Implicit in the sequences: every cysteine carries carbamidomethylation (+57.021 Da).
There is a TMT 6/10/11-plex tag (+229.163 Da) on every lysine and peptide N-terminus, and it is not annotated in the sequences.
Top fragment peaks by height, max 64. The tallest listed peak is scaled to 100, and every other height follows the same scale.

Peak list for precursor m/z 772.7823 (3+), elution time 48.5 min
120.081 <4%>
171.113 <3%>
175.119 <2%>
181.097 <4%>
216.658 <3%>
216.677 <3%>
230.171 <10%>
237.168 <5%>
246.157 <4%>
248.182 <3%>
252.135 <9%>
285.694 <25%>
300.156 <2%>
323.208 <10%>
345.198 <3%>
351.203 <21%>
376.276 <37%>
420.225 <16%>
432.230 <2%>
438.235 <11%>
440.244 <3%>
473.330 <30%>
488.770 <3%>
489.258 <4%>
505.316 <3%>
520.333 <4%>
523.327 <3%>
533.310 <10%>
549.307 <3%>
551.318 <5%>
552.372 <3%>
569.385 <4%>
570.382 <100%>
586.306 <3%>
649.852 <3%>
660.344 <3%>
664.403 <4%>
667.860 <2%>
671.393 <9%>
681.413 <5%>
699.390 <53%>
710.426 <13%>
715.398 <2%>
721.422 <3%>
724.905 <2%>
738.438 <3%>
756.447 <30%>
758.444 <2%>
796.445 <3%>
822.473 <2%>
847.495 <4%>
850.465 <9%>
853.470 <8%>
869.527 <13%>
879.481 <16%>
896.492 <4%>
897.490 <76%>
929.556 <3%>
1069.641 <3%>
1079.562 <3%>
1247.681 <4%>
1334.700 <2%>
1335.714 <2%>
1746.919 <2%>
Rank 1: DSGPLPTPPGVSLLGEPPK
Confidence in the match: firm, 99%
Could also be: none in contention
Modified residues: only the fixed ones | Matched intensity: 77% | Backbone bonds with an ion: 12 of 18 | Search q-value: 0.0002 | Measured neutral mass: 2315.325 Da | Order not fixed by the main ion series: G3-P4, P8-V11, S12-L13, G15-E16
Peaks accounted for:
120.081 <4%> n/a
171.113 <3%> int. LG
175.119 <2%> n/a
181.097 <4%> n/a
216.658 <3%> n/a
216.677 <3%> n/a
230.171 <10%> whole tag
237.168 <5%> y(2)++
246.157 <4%> n/a
248.182 <3%> n/a
252.135 <9%> int. PPG
285.694 <25%> y(3)++
300.156 <2%> int. LGE
323.208 <10%> n/a
345.198 <3%> b(1)
351.203 <21%> int. PPGV
376.276 <37%> y(1)
420.225 <16%> n/a
432.230 <2%> b(2)
438.235 <11%> int. PPGVS
440.244 <3%> n/a
473.330 <30%> y(2)
488.770 <3%> n/a
489.258 <4%> n/a
505.316 <3%> n/a
520.333 <4%> n/a
523.327 <3%> n/a
533.310 <10%> n/a
549.307 <3%> int. PTPPGV
551.318 <5%> int. PPGVSL
552.372 <3%> y(3)-H2O
569.385 <4%> n/a
570.382 <100%> y(3)
586.306 <3%> b(4)
649.852 <3%> n/a
660.344 <3%> n/a
664.403 <4%> n/a
667.860 <2%> n/a
671.393 <9%> a(5)
681.413 <5%> y(4)-H2O
699.390 <53%> b(5)
710.426 <13%> y(12)++
715.398 <2%> n/a
721.422 <3%> n/a
724.905 <2%> n/a
738.438 <3%> y(5)-H2O
756.447 <30%> y(5)
758.444 <2%> n/a
796.445 <3%> b(6)
822.473 <2%> n/a
847.495 <4%> n/a
850.465 <9%> n/a
853.470 <8%> n/a
869.527 <13%> y(6)
879.481 <16%> b(7)-H2O
896.492 <4%> n/a
897.490 <76%> b(7)
929.556 <3%> n/a
1069.641 <3%> y(8)
1079.562 <3%> n/a
1247.681 <4%> b(11)
1334.700 <2%> n/a
1335.714 <2%> n/a
1746.919 <2%> n/a

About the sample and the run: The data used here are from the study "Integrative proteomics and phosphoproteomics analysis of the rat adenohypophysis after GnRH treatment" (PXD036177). The biological material was derived from Rattus norvegicus. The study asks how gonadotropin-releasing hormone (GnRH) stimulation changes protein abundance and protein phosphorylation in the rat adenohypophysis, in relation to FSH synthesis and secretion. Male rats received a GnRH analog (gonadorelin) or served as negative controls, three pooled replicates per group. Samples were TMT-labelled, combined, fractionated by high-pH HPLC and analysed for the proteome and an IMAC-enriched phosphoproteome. The sample: material: adenohypophysis; multiplexed conditions: negative control and GnRH (gonadorelin) treated. The proteins underwent trypsin digestion. Instrument used: Q Exactive HF. Fragmentation used: HCD.